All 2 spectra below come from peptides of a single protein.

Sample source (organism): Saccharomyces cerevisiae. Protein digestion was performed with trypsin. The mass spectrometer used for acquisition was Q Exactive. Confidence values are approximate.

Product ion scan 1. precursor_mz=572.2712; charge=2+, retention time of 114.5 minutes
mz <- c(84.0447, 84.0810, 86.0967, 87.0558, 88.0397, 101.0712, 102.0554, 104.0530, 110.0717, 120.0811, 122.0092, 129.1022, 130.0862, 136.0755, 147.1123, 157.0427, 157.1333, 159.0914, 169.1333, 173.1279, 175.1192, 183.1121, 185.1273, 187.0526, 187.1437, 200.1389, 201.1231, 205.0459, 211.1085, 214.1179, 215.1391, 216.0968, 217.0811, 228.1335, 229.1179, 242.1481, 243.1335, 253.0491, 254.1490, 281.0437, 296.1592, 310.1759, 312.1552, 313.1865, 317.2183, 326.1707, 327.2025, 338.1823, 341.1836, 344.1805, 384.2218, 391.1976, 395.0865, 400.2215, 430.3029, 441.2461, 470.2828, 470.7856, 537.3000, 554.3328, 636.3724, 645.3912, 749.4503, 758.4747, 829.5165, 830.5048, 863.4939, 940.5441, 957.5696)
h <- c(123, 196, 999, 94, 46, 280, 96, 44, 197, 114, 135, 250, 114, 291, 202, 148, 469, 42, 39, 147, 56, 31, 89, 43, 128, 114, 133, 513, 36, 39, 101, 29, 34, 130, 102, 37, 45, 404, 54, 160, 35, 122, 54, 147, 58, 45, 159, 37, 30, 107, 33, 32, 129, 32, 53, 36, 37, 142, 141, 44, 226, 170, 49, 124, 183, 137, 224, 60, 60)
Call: C(mmts)MNIVNIYK 0.99
Identified fragments: 84.0810 (Imm-K-NH3); 86.0967 (Imm-L/I); 87.0558 (Imm-N); 104.0530 (Imm-M); 122.0092 (a1); 129.1022 (y1-H2O); 130.0862 (y1-NH3); 136.0755 (Imm-Y); 147.1123 (y1); 253.0491 (a2); 281.0437 (b2); 310.1759 (y2); 327.2025 (int NIV); 391.1976 (int NIY); 395.0865 (b3); 441.2461 (int NIVN); 537.3000 (y4); 636.3724 (y5); 749.4503 (y6); 863.4939 (y7)
Likely co-fragmented peptide: AIQALSQLGIK, 2+, precursor 571.35. Ions: 185.1273 (b2); 313.1865 (b3); 317.2183 (y3); 384.2218 (b4); 430.3029 (y4); 645.3912 (y6); 758.4747 (y7); 829.5165 (y8); 957.5696 (y9)

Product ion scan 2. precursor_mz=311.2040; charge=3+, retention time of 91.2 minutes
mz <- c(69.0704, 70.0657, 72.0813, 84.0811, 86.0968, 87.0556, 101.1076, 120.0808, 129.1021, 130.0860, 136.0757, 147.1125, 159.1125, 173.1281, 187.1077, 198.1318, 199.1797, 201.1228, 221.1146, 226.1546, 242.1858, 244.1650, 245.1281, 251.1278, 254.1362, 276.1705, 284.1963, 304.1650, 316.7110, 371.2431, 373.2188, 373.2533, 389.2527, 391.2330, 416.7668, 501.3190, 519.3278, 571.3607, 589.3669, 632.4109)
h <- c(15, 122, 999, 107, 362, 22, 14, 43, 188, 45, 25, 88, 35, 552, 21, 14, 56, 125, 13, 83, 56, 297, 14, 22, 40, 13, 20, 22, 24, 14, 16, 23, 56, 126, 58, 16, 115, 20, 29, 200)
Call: VSLIKFPK 0.99
Identified fragments: 70.0657 (Imm-P); 72.0813 (Imm-V); 84.0811 (Imm-K-NH3); 86.0968 (Imm-L/I); 101.1076 (Imm-K); 120.0808 (Imm-F); 129.1021 (y1-H2O); 130.0860 (y1-NH3); 147.1125 (y1); 159.1125 (a2); 173.1281 (int SL-CO); 187.1077 (b2); 201.1228 (int SL); 226.1546 (y2-H2O); 242.1858 (int IK); 244.1650 (y2); 245.1281 (int FP); 276.1705 (int KF); 316.7110 (y5++); 373.2533 (y6++); 389.2527 (int IKF); 391.2330 (y3); 416.7668 (y7++); 501.3190 (y4-H2O); 519.3278 (y4); 632.4109 (y5)

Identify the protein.
Carbamoyl phosphate synthase arginine-specific large chain (CPA2, P03965).

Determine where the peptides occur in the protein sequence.
CMNIVNIYK (479-487), VSLIKFPK (1016-1023).

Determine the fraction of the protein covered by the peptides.
The coverage comes to 17 of 1118 residues, or 2%.